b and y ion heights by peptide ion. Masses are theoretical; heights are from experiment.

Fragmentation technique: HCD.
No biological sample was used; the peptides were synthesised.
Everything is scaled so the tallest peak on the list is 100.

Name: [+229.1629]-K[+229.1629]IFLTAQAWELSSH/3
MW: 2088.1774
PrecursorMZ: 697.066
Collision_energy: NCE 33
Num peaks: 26
156.077 100 y1
243.109 18 y2
294.218 3 b1²⁺
330.141 13 y3
350.760 6 b2²⁺
424.294 8 b3²⁺
443.225 8 y4
480.836 8 b4²⁺
531.360 11 b5²⁺
566.878 8 b6²⁺
572.267 2 y5
587.428 4 b1
630.908 24 b7²⁺
666.426 53 b8²⁺
758.347 2 y6
759.466 14 b9²⁺
823.987 32 b10²⁺
847.581 2 b3
880.529 6 b11²⁺
924.045 3 b12²⁺
960.665 2 b4
967.561 6 b13²⁺
1129.527 2 y10
1132.749 2 b6
1260.808 1 b7
1331.845 3 b8

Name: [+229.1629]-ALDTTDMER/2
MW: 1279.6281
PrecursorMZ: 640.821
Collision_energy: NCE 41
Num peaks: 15
175.119 100 y1
301.207 47 b1
304.162 9 y2
414.291 20 b2
435.202 100 y3
529.318 70 b3
550.229 8 y4
630.366 17 b4
651.277 5 y5
731.414 8 b5
752.324 54 y6
846.441 79 b6
867.351 9 y7
977.481 6 b7
980.435 9 y8

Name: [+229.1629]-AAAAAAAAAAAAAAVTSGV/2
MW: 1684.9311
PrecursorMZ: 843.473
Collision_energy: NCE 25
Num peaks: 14
262.140 20 y3
363.187 80 y4
462.256 40 y5
533.293 20 y6
604.330 20 y7
656.393 20 b6
727.430 40 b7
798.467 80 b8
869.504 80 b9
940.541 100 b10
1011.578 100 b11
1082.616 80 b12
1153.653 80 b13
1224.690 60 b14

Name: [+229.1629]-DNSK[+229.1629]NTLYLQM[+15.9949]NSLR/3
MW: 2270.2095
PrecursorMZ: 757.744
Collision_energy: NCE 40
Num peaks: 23
175.119 83 y1
288.203 15 y2
345.197 47 b1
375.235 10 y3
452.269 16 b4²⁺
459.240 18 b2
489.278 23 y4
509.290 37 b5²⁺
559.814 85 b6²⁺
616.356 100 b7²⁺
636.313 1 y5
697.888 92 b8²⁺
754.430 34 b9²⁺
818.459 17 b10²⁺
877.456 2 y7
903.530 3 b4
992.514 1 b13²⁺
1040.519 2 y8
1118.621 3 b6
1231.705 3 b7
1394.768 3 b8
1507.852 2 b9
1896.989 3 b12

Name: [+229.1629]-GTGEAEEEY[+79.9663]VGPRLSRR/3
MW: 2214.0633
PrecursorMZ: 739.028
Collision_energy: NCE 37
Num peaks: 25
175.119 100 y1
287.192 10 b1
331.220 1 y2
388.239 7 b2
392.749 6 y6²⁺
418.252 3 y3
421.259 6 y7²⁺
445.261 6 b3
470.794 4 y8²⁺
531.336 4 y4
574.303 25 b4
592.308 11 y9²⁺
645.341 18 b5
656.830 8 y10²⁺
721.351 6 y11²⁺
774.383 26 b6
821.391 3 y13²⁺
842.875 5 b13²⁺
885.912 4 y14²⁺
903.426 21 b7
1020.983 8 b16²⁺
1032.468 19 b8
1275.498 4 b9
1374.566 2 b10
1431.588 1 b11

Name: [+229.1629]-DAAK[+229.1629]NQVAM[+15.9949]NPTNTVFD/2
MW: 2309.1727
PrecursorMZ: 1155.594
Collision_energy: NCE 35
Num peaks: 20
281.113 14 y2
345.197 37 b1
416.234 10 b2
487.271 11 b3
628.872 77 b8²⁺
702.389 38 b9²⁺
759.411 100 b10²⁺
793.373 7 y7
807.937 7 b11²⁺
844.529 19 b4
858.461 19 b12²⁺
915.483 34 b13²⁺
958.572 22 b5
966.006 10 b14²⁺
1015.541 4 b15²⁺
1086.631 47 b6
1185.699 42 b7
1256.736 36 b8
1403.772 7 b9
1517.815 10 b10

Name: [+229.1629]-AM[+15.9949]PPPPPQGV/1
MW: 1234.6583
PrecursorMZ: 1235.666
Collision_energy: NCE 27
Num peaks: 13
301.207 2 b1
400.219 3 y4
448.243 20 b2
497.272 9 y5
545.295 14 b3
594.325 51 y6
642.348 6 b4
691.377 29 y7
739.401 2 b5
788.430 100 y8
935.466 5 y9
1061.565 5 b8
1118.587 2 b9

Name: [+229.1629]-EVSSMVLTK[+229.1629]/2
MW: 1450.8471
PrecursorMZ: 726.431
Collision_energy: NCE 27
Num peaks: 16
359.213 100 b1
376.276 68 y1
458.281 68 b2
477.323 67 y2
545.313 43 b3
590.407 57 y3
632.345 24 b4
689.476 53 y4
763.386 54 b5
820.516 26 y5
862.454 67 b6
907.548 30 y6
975.538 49 b7
994.580 65 y7
1076.586 27 b8
1093.649 47 y8

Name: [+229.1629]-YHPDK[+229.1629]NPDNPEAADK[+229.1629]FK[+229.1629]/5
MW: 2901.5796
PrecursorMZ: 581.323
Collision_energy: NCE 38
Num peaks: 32
265.650 8 b2²⁺
367.215 4 b5³⁺
371.690 15 b4²⁺
376.276 20 y1
393.234 35 b1
405.229 31 b6³⁺
437.580 10 b7³⁺
440.805 38 y3²⁺
455.271 9 y8³⁺
475.922 29 b8³⁺
498.318 20 y4²⁺
513.937 19 b9³⁺
523.344 10 y2
530.292 66 b2
533.837 39 y5²⁺
546.288 3 b10³⁺
550.319 9 b5²⁺
569.355 100 y6²⁺
589.302 2 b11³⁺
607.340 37 b6²⁺
633.877 42 y7²⁺
655.867 3 b7²⁺
682.403 64 y8²⁺
713.380 28 b8²⁺
739.424 11 y9²⁺
742.372 8 b4
770.401 28 b9²⁺
796.938 3 y10²⁺
845.464 2 y11²⁺
880.602 2 y3
995.629 1 y4
1137.703 2 y6